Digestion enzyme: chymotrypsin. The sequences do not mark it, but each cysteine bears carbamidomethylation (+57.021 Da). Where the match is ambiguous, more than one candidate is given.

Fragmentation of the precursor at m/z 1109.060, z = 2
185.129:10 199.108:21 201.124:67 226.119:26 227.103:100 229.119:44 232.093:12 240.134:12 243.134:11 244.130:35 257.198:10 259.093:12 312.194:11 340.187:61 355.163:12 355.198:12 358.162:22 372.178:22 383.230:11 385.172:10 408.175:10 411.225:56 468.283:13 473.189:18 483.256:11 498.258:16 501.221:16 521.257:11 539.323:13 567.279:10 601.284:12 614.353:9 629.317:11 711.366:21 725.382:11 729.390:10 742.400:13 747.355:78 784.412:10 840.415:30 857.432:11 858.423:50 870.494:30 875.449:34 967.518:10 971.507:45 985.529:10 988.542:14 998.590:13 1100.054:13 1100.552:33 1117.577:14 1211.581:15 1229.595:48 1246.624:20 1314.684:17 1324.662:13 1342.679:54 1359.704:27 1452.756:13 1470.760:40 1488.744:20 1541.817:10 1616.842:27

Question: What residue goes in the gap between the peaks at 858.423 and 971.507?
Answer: The gap amounts to 113.084; the matching residue is leucine or isoleucine (L/I) at residue mass 113.084.

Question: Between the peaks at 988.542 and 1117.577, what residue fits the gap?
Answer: Observed difference: 129.035. Matching residue: glutamate (E). Residue mass: 129.043.

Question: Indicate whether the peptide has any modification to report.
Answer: No, there is none to report.

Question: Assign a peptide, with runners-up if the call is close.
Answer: DLEDKKEIEELKPEIASSGS [0.99]

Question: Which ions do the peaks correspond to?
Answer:
ion	m/z
y_5	408.18
y_6	521.26
y_8	747.36
y_9	875.45
y_10	988.54
y_11	1117.58
y_12	1246.62
y_13	1359.70
y_14	1488.74
y_15	1616.84
b_2	229.12
b_3	358.16
b_4	473.19
b_5	601.28
b_7	858.42
b_8	971.51
b_9	1100.55
b_10	1229.60
b_11	1342.68
b_12	1470.76
b_13 2+	784.41
y_3-H2O	232.09
y_9-H2O	857.43
b_6-H2O	711.37
b_7-H2O	840.42
b_10-H2O	1211.58
b_11-H2O	1324.66
b_12-H2O	1452.76
a_2	201.12
a_11	1314.68
precursor-H2O 2+	1100.05
internal IA	185.13
internal PE-CO	199.11
internal PE	227.10
internal LE	243.13
internal DK	244.13
internal KK	257.20
internal EE	259.09
internal PEI	340.19
internal KPE	355.20
internal EIE	372.18
internal PEIA	411.23
internal ELKP	468.28
internal PEIAS	498.26
internal EIEE	501.22

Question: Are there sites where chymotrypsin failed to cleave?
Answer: The peptide has 2, after L2 and L11.